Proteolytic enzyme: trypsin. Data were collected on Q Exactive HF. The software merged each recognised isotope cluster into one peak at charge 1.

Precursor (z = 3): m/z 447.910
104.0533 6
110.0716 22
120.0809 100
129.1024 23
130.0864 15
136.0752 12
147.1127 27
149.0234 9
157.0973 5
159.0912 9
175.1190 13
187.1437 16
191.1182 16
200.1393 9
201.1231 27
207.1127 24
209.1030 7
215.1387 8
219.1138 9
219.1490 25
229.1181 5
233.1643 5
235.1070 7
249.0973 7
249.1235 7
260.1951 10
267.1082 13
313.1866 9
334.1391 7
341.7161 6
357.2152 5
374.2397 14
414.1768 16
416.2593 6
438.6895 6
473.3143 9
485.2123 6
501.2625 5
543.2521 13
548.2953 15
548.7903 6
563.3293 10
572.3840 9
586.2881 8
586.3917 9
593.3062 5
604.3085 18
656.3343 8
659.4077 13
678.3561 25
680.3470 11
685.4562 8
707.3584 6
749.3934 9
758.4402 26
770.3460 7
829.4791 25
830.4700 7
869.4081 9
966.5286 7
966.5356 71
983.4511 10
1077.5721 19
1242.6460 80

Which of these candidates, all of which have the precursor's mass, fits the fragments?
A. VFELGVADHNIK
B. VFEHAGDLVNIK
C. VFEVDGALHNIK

B: VFEHAGDLVNIK. Matched b and y ion counts: 6 for A, 10 for B and 6 for C.

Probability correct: 0.99
Ion assignments: 110.07 = imm. H; 120.08 = imm. F; 129.10 = y1-H2O; 130.09 = y1-NH3; 147.11 = y1; 201.12 = int(DL-CO); 209.10 = int(HA); 219.15 = a2; 229.12 = int(DL); 249.10 = int(EH-H2O); 260.20 = y2; 267.11 = int(EH); 357.22 = y3-NH3; 374.24 = y3; 414.18 = int(FEH); 485.21 = int(FEHA); 548.30 = y10++; 586.39 = y5; 758.44 = y7; 829.48 = y8; 869.41 = b8; 966.54 = y9; 1077.57 = y10-H2O; 1242.65 = y11